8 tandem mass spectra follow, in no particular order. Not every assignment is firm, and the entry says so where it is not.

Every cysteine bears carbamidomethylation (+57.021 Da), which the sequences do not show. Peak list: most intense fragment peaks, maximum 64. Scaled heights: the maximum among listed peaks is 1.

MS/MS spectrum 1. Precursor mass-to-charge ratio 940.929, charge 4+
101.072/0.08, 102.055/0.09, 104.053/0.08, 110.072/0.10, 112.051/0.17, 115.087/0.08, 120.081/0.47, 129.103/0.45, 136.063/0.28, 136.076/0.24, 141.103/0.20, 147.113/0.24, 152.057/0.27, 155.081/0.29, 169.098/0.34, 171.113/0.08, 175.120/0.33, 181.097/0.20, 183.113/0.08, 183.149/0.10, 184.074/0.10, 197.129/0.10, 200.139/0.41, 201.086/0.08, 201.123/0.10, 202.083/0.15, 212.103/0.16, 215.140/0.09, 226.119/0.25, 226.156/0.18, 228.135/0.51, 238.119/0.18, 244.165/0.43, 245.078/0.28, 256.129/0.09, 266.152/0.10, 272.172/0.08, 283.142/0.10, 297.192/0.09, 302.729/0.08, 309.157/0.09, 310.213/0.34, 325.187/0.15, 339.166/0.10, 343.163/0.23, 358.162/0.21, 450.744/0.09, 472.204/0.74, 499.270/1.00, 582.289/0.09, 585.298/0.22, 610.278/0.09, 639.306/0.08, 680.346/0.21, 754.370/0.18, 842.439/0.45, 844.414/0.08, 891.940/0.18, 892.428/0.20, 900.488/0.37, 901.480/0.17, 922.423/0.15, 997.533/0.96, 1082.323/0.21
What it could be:
1. NIDEIPLEDS[+79.9663]DDDDIGPAVGSSTGPTAPPASAASTAPK with an M+2 precursor - 0.20
2. NIDEIPLEDSDDDDIGPAVGSS[+79.9663]TGPTAPPASAASTAPK with an M+2 precursor - 0.15
3. NIDEIPLEDSDDDDIGPAVGS[+79.9663]STGPTAPPASAASTAPK with an M+2 precursor - 0.10
4. NIDEIPLEDSDDDDIGPAVGSST[+79.9663]GPTAPPASAASTAPK with an M+2 precursor - 0.10
The site of the modification is ambiguous.
Fragment matches, taking the likeliest candidate:
ion	m/z
y1	147.113
y2	244.165
y10	900.488
y10²⁺	450.744
y11	997.533
y11²⁺	499.270
b2	228.135
b3	343.163
b4	472.204
y1-H2O	129.103
y2-H2O	226.156
y3-H2O	297.192
a2	200.139
int GPA	226.119
int TGP-H2O	238.119
int TGP	256.129
int APP	266.152
int GPAV	325.187
int IDE	358.162
immonium E	102.055

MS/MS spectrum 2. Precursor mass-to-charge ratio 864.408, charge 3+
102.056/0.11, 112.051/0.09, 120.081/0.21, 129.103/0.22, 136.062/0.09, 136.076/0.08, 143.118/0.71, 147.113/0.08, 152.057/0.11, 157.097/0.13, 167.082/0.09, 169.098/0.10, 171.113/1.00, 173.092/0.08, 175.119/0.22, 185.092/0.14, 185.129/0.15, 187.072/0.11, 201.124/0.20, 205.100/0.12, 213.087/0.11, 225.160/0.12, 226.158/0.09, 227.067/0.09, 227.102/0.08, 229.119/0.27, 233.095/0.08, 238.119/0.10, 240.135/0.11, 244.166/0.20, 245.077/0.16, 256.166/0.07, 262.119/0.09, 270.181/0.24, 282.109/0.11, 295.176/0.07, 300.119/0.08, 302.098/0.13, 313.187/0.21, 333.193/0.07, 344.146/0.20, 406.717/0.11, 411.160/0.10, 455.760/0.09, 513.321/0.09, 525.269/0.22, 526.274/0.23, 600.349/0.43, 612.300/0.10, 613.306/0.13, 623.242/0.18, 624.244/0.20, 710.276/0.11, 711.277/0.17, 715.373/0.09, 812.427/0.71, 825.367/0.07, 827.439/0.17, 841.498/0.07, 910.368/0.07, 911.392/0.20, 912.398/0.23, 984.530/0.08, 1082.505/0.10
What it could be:
1. LAASPS[+79.9663]PAAVDSGDEDTLPDSPAAVR with an M+2 precursor - 0.40
2. LAAS[+79.9663]PSPAAVDSGDEDTLPDSPAAVR with an M+2 precursor - 0.30
3. LAASPSPAAVDSGDEDT[+79.9663]LPDSPAAVR with an M+2 precursor - 0.10
4. LAASPSPAAVDS[+79.9663]GDEDTLPDSPAAVR with an M+2 precursor - 0.10
The site of the modification is ambiguous.
Fragment matches, taking the likeliest candidate:
ion	m/z
y1	175.119
y6	600.349
y7	715.373
y8	812.427
y8²⁺	406.717
b2	185.129
b3	256.166
immonium E	102.056

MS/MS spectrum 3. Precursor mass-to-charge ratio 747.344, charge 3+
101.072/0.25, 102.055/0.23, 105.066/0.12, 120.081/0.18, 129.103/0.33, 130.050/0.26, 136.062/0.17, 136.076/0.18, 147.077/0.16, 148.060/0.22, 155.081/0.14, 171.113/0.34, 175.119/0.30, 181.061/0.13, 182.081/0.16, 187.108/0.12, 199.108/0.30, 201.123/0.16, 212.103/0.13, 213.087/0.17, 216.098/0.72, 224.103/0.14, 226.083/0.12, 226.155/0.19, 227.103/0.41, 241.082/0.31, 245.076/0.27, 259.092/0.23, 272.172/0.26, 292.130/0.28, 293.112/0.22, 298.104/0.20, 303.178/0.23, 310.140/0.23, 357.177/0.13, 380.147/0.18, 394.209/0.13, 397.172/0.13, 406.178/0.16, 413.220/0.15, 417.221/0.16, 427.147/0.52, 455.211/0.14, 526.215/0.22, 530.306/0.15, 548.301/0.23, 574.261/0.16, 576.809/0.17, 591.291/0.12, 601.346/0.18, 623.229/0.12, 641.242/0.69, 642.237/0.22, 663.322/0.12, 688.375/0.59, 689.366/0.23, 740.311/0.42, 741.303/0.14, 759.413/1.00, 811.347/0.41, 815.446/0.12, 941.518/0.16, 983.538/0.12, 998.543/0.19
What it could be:
1. S[+79.9663]M[+15.9949]SPAVREN[+0.9840]GPGSIASALNGAR with an M+1 precursor - 0.85
Fragment matches:
ion	m/z
y1	175.119
y3	303.178
y4	417.221
y5	530.306
y6	601.346
y7	688.375
y8	759.413
y10-H2O	941.518
y11-H2O	998.543
y12-H2O²⁺	548.301
y13-H2O²⁺	576.809
int GPG	212.103
immonium E	102.055

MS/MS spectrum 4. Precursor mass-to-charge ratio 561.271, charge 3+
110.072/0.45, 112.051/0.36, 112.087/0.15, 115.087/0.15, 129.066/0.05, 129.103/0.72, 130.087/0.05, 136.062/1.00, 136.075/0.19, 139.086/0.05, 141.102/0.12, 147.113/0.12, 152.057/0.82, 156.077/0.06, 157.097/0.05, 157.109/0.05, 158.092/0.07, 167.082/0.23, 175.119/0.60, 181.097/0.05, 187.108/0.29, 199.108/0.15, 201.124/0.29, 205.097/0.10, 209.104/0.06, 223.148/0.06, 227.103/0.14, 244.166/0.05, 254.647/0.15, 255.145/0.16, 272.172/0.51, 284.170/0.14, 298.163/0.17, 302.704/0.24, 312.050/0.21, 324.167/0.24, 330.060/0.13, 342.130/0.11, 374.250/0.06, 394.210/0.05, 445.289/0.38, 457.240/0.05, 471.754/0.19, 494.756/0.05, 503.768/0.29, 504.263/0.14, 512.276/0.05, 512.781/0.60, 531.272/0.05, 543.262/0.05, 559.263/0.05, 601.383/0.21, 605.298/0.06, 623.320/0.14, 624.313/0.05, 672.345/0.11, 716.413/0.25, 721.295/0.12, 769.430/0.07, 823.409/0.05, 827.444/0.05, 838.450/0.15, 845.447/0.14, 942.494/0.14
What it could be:
1. KATSS[+79.9663]PSPEDGVAAKR with an M+1 precursor - 0.45
2. KATSSPS[+79.9663]PEDGVAAKR with an M+1 precursor - 0.20
3. KATS[+79.9663]SPSPEDGVAAKR with an M+1 precursor - 0.20
4. KAT[+79.9663]SSPSPEDGVAAKR with an M+1 precursor - 0.10
The site of the modification is ambiguous.
Fragment matches, taking the likeliest candidate:
ion	m/z
y1	175.119
y3	374.250
y4	445.289
y4²⁺	223.148
y6	601.383
y7	716.413
y8	845.447
y9	942.494
y9²⁺	471.754
y1-H2O	157.109
y1-NH3	158.092
y8-H2O	827.444
b5-H3PO4	457.240
b7-H2O	721.295
b13-H3PO4²⁺	605.298
immonium R-NH3	112.087

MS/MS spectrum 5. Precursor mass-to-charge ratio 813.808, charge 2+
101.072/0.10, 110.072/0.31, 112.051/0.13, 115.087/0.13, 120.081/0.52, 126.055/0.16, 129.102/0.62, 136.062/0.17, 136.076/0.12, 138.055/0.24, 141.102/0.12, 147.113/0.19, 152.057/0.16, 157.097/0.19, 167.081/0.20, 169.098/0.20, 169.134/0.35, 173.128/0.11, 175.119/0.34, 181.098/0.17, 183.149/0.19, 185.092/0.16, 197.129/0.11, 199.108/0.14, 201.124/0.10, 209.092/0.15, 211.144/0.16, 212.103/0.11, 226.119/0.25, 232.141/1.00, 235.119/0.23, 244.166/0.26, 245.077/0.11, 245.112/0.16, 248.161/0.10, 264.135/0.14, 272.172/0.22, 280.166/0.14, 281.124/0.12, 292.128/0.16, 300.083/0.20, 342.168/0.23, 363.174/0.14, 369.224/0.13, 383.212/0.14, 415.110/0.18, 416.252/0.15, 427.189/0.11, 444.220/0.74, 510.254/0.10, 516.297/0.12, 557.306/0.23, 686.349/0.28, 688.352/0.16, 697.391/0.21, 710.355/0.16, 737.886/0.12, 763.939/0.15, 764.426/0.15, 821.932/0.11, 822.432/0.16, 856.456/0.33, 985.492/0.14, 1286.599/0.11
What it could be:
1. S[+79.9663]DDDEEGIEIPDGR - 0.99
Fragment matches:
ion	m/z
y1	175.119
y2	232.141
y4	444.220
y5	557.306
y6	686.349
y8	856.456
y9	985.492
y4-NH3	427.189
b3-H3PO4	300.083
b4-H3PO4	415.110

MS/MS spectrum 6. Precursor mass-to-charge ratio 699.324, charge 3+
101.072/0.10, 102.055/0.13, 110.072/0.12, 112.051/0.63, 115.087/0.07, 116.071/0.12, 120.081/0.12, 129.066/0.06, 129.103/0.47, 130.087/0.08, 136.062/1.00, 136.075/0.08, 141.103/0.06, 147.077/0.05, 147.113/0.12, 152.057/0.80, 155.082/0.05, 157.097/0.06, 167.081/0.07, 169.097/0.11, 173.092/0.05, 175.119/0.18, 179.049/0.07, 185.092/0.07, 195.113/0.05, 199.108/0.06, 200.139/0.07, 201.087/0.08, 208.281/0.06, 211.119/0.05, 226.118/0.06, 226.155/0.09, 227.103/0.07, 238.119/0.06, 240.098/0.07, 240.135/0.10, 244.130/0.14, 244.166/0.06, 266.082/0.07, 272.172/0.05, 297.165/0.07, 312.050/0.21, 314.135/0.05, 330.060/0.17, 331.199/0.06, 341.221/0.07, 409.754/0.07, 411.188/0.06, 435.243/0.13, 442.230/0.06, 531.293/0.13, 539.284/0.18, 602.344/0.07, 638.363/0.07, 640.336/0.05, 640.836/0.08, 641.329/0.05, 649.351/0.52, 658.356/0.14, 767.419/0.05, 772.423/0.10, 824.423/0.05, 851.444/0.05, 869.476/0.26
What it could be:
1. HS[+79.9663]ASFSSAEQLPPSEKPSK with an M+2 precursor - 0.40
2. HSAS[+79.9663]FSSAEQLPPSEKPSK with an M+2 precursor - 0.10
3. HSASFS[+79.9663]SAEQLPPSEKPSK with an M+2 precursor - 0.05
The site of the modification is ambiguous.
Fragment matches, taking the likeliest candidate:
ion	m/z
y1	147.113
y3	331.199
y7	772.423
y8	869.476
y8²⁺	435.243
y1-H2O	129.103
y1-NH3	130.087
y3-H2O²⁺	157.097
immonium Q	101.072
immonium E	102.055
immonium H	110.072
immonium F	120.081

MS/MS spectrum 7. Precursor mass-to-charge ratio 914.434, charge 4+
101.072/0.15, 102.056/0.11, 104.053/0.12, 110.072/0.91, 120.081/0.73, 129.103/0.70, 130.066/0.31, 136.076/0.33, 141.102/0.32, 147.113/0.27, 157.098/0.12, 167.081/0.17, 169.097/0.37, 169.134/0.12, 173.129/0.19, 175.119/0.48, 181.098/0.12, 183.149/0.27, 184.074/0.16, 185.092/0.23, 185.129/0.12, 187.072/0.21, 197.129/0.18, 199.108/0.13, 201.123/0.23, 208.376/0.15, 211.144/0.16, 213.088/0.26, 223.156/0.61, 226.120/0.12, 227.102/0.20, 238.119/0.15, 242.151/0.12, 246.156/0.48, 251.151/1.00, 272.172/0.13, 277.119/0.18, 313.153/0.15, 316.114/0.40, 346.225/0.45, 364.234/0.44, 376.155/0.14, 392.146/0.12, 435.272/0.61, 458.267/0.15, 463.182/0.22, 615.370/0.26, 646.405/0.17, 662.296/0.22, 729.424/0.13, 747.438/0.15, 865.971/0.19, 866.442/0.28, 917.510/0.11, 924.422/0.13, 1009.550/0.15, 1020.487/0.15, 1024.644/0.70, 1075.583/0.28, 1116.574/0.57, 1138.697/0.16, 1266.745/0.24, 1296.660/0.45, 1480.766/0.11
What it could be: none found

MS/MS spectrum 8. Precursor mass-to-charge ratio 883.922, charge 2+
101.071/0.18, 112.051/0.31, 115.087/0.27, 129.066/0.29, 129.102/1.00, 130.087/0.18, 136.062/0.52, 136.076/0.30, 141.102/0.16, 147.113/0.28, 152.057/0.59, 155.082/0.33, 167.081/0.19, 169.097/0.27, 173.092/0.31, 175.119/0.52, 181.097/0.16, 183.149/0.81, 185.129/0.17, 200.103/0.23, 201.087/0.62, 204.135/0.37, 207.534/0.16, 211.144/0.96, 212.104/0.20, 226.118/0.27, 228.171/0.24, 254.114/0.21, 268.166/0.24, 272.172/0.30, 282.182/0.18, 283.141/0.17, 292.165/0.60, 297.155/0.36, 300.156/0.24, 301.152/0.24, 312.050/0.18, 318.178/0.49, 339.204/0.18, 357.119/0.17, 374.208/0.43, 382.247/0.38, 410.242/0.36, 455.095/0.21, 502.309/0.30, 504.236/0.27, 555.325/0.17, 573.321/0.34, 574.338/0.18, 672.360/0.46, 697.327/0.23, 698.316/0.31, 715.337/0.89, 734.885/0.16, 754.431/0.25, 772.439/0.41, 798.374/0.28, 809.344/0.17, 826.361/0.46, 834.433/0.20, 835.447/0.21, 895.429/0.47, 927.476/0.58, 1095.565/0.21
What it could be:
1. AGAPLYKAPT[+79.9663]PNGENGK with an M+2 precursor - 0.95
Fragment matches:
ion	m/z
y1	147.113
y2	204.135
y3	318.178
y5	504.236
y7	715.337
b2	129.066
b3	200.103
b4	297.155
b5	410.242
b8	772.439
y1-H2O	129.102
y1-NH3	130.087
y3-NH3	301.152
y7-H2O	697.327
y7-NH3	698.316
y8-H3PO4	798.374
y9-H3PO4	895.429
b8-H2O	754.431
a2	101.071
a5	382.247
int GAP	226.118
int APL	282.182
int GAPL	339.204
int PLY	374.208
immonium Y	136.076

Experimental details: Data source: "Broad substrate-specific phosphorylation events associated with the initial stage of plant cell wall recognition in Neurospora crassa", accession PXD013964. Source species: Neurospora crassa. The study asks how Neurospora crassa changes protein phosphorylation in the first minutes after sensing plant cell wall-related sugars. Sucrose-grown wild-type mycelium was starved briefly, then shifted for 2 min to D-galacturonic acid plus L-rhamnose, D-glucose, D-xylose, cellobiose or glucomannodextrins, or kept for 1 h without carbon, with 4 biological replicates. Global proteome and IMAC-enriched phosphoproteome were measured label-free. The proteins were cleaved with trypsin. The experiment used Q Exactive as its mass spectrometer.